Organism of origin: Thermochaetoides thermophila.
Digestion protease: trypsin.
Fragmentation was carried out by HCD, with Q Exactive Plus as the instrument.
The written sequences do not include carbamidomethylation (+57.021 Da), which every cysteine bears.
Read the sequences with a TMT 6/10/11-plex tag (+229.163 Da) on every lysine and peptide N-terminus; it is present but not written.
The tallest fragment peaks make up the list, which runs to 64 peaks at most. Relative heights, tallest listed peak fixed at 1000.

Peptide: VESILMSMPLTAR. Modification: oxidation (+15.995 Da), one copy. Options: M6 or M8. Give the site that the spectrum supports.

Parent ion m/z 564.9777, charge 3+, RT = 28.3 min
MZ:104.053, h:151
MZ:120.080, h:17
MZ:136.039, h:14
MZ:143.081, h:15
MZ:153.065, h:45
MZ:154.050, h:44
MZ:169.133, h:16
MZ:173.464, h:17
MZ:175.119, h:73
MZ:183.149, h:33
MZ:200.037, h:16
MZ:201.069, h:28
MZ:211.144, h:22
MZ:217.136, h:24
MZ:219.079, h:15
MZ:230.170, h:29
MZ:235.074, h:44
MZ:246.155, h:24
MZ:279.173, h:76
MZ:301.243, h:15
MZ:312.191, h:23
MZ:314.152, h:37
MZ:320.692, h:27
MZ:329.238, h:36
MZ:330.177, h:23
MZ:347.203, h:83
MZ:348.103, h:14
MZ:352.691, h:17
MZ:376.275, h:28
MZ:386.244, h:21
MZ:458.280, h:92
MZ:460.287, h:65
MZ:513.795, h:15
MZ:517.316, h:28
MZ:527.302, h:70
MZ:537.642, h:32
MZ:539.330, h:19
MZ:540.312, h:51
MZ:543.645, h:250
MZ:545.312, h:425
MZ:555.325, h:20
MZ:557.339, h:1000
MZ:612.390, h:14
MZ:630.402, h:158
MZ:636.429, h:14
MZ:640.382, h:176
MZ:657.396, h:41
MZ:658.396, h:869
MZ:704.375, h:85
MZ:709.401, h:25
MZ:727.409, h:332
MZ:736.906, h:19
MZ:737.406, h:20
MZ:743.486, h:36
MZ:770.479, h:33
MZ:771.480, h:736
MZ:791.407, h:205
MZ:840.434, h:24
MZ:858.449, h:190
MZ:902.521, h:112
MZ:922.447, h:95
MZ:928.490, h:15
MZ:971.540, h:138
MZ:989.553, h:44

The modification resides on M8; written in full, VESILMSM(+15.99)PLTAR. The site that agrees with y(6) at 704.375, y(7) at 791.407 and b(6) at 902.521 is M8 and not M6.

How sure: 0.99
Peaks accounted for:
175.12,y(1)
246.16,y(2)
347.20,y(3)
460.29,y(4)
557.34,y(5)
279.17,y(5)(2+)
704.38,y(6)
352.69,y(6)(2+)
791.41,y(7)
922.45,y(8)
329.24,b(1)
458.28,b(2)
545.31,b(3)
658.40,b(4)
771.48,b(5)
902.52,b(6)
989.55,b(7)
330.18,y(3)-17
539.33,y(5)-18
540.31,y(5)-17
320.69,y(6)-64(2+)
727.41,y(7)-64
858.45,y(8)-64
527.30,b(3)-18
640.38,b(4)-18
971.54,b(7)-18
301.24,a(1)
517.32,a(3)
630.40,a(4)
743.49,a(5)
543.65,precursor-64(3+)
183.15,int(PL-28)
201.07,int(MS-18)
211.14,int(PL)
219.08,int(MS)
235.07,int(SM(+15.99))
312.19,int(PLT)
104.05,immonium M
230.17,whole tag